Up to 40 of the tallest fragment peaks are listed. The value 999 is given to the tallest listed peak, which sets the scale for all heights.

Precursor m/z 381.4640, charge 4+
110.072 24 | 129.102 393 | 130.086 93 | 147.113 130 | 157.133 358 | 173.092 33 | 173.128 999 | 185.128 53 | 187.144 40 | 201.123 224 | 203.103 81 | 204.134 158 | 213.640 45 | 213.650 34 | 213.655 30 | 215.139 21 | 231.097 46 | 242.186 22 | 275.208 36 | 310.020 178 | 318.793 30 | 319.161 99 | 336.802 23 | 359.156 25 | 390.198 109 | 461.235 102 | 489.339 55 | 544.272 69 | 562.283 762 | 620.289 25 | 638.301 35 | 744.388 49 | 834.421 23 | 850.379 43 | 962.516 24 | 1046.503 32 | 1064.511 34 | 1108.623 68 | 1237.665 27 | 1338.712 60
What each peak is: 147.11 (y1), 275.21 (y2), 489.34 (y4), 1108.62 (y9), 1237.67 (y10), 1338.71 (y11), 185.13 (b2), 129.10 (y1-H2O), 130.09 (y1-NH3), 157.13 (a2), 110.07 (immonium H)
Candidate peptides:
1) ALTEHRNPDTLKK [confident, 99%]
Mods: none; Precursor mass error: +0.4 ppm; Backbone bonds with an ion: 6 of 12; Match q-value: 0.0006; Order not shown by the fragments: A1-L2, H5-D9, T10-L11

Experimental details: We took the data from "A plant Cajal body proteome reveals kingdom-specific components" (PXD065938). Organism: Nicotiana benthamiana. Sample conditions: material: leaf; extract: streptavidin-enriched biotinylated proteins; treatment: biotin labelling; method: Q Exactive HF, top7; pooled peak list. The digest was prepared with trypsin. These are deconvoluted peaks, so an ion of higher charge, the precursor included, can appear at its 1+ m/z.